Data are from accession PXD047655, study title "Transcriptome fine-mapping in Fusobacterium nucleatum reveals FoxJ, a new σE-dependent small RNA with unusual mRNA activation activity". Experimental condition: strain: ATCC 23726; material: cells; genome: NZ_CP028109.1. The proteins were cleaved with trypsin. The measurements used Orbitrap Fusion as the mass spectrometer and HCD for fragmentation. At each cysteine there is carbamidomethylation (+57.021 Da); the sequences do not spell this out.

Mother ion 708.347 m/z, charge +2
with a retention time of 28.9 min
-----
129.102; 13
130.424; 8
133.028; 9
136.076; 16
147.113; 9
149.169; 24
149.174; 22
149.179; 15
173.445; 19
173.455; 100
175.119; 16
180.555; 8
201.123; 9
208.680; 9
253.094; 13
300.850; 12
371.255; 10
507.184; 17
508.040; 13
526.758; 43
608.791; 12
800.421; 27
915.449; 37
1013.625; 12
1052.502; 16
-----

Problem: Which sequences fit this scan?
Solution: VTYHDSCHLKR
Confidence: confident, 99%

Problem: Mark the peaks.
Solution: 175.119 is y(1)+, 800.421 is y(6)+, 915.449 is y(7)+, 1052.502 is y(8)+, 526.758 is y(8)++, 201.123 is b(2)+, 136.076 is imm. Y